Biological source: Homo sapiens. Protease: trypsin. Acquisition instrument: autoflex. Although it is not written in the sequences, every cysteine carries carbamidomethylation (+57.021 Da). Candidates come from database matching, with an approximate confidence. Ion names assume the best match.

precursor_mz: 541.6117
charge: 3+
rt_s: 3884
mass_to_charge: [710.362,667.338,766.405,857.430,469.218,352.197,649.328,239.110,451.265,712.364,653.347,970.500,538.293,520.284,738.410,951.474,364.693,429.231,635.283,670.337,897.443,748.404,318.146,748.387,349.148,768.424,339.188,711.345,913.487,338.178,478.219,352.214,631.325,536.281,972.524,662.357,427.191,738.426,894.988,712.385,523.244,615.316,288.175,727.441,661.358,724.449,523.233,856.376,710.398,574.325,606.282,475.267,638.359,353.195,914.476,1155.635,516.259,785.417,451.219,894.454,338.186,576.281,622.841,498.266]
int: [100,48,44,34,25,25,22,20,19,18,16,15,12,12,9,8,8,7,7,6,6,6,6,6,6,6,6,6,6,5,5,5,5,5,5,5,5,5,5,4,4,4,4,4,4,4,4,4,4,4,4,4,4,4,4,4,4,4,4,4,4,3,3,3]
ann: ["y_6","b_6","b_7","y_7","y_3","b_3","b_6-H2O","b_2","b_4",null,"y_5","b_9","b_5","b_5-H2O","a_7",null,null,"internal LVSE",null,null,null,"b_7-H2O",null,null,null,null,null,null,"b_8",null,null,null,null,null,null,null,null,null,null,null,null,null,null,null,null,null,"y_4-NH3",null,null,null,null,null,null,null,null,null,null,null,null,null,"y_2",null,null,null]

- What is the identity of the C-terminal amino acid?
  Arginine, written R.

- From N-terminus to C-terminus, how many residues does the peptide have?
  14 amino acid residues.

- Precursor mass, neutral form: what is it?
  Evaluating 3 × (m/z − 1.00728) gives 1621.813 Da.

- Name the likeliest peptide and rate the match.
  THLVSEVFGIAMYR [confident]

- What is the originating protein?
  Polyunsaturated fatty acid 5-lipoxygenase (ALOX5, P09917), residues 372 to 385.